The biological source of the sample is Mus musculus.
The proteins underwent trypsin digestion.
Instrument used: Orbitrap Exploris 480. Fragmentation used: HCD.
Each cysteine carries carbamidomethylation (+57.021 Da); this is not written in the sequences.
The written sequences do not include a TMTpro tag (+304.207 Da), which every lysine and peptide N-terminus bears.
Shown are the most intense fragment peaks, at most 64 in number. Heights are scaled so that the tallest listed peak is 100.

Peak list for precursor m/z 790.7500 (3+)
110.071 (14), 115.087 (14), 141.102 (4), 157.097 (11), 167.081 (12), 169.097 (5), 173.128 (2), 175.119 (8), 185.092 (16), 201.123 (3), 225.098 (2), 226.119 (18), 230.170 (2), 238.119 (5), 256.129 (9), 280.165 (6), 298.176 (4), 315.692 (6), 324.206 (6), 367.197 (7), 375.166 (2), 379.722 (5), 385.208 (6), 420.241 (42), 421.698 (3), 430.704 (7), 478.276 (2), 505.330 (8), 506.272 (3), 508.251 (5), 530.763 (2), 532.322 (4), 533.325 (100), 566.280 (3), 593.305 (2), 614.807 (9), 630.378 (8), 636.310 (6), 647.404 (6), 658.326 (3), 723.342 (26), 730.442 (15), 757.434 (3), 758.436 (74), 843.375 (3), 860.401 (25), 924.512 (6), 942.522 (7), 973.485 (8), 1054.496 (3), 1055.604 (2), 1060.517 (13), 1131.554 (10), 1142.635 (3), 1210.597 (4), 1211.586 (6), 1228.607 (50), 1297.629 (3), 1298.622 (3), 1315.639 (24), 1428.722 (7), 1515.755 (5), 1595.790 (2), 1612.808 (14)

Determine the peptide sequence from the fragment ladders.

Precursor at m/z 790.7500 and 3+, hence neutral mass 2369.228 Da.

y-ion ladder, read starting at the C-terminus, from H2O plus a proton (19.018):
y1 175.119: +156.101 = R
y(n) 508.251: +333.132 = a gap (could be F + W, or M(+15.99) + W, in either order)
y(n) 636.310: +128.059 = Q
y(n) 723.342: +87.032 = S
y(n) 860.401: +137.059 = H
y(n) 973.485: +113.084 = L/I
y(n) 1060.517: +87.032 = S
y(n) 1131.554: +71.037 = A
y(n) 1228.607: +97.053 = P
y(n) 1315.639: +87.032 = S
y(n) 1428.722: +113.083 = L/I
y(n) 1515.755: +87.033 = S
y(n) 1612.808: +97.053 = P
Intact peptide (MH+) less the final y ion: 757.43 = an open gap

Stepping through the b ions from the N-terminus, beginning from a proton (1.007):
b1 420.241: +419.234 = D with the terminal +304.21
b2 533.325: +113.084 = L/I
b3 630.378: +97.053 = P
b4 758.436: +128.058 = Q
b6 942.522: +184.086 = a gap (could be P + S, in either order)
b7 1055.604: +113.082 = L/I
b8 1142.635: +87.031 = S

Sequence with mass gaps: DLPQPSLSPASLHSQ{333.132}R. I and L are not distinguished.

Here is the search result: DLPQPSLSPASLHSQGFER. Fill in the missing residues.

- GFE: calculated 333.132, observed 333.132
The peptide's calculated mass is 2369.230 Da.

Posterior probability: 0.99
Interpreted peaks: 110.071 imm(H), 141.102 int PA-CO, 157.097 int PS-CO, 167.081 int PS-H2O, 169.097 int PA, 173.128 int SL-CO, 175.119 y1, 185.092 int PS, 201.123 int SL, 225.098 int HS, 226.119 y3(2+), 238.119 int SPA-H2O, 256.129 int SPA, 280.165 int PSL-H2O, 298.176 int PSL, 385.208 int PSLS, 420.241 b1, 421.698 y7-H2O(2+), 430.704 y7(2+), 505.330 a2, 506.272 int PASLH, 508.251 y4, 530.763 y9(2+), 533.325 b2, 566.280 y10(2+), 593.305 int PASLHS, 614.807 y11(2+), 630.378 b3, 636.310 y5, 658.326 y12(2+), 723.342 y6, 730.442 a4, 758.436 b4, 843.375 y7-NH3, 860.401 y7, 924.512 b6-H2O, 942.522 b6, 973.485 y8, 1055.604 b7, 1060.517 y9, 1131.554 y10, 1142.635 b8, 1210.597 y11-H2O, 1211.586 y11-NH3, 1228.607 y11, 1297.629 y12-H2O, 1298.622 y12-NH3, 1315.639 y12, 1428.722 y13, 1515.755 y14, 1595.790 y15-NH3, 1612.808 y15